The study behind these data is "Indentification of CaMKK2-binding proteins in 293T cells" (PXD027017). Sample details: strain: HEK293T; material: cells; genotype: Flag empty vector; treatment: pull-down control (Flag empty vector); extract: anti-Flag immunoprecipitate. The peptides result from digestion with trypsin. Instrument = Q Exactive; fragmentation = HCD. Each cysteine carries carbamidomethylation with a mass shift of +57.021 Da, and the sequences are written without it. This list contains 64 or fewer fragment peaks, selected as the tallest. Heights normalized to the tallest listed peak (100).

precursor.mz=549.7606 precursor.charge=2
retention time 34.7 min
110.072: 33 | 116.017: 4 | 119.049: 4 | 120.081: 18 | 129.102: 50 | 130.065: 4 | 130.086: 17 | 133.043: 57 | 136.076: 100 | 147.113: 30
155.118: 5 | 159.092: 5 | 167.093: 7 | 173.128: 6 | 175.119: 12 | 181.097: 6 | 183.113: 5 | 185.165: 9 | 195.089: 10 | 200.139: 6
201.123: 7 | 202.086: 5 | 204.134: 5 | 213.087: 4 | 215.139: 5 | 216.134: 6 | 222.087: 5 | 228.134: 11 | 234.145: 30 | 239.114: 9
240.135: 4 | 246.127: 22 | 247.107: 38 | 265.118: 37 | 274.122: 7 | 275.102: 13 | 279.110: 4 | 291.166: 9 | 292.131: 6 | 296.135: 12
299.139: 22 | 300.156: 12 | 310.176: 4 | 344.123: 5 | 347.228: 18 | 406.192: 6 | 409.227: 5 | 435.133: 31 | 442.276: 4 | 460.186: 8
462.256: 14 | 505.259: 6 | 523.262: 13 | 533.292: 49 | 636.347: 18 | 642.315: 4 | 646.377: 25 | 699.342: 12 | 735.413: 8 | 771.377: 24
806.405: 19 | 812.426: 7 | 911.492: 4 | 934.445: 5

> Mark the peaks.
136.076 → Y immonium
133.043 → C(cam) immonium
129.102 → y1-18
533.292 → y5
265.118 → a2
435.133 → b3-18
147.113 → y1
234.145 → y2
646.377 → y6
246.127 → int CI-28
806.405 → y7
347.228 → y3
130.086 → y1-17
462.256 → y4
275.102 → b2-18
300.156 → int IAD
460.186 → int CIAD
274.122 → int CI
201.123 → int LS
216.134 → y2-18
173.128 → int LS-28
183.113 → int LS-18

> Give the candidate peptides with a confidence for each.
EYCIADLSK
Probability correct: 0.99

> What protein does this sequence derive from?
Protein FRA10AC1 (FRA10AC1, Q70Z53), residues 142 to 150.

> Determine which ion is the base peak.
The peak at m/z 136.076 is Y immonium: the immonium ion of tyrosine.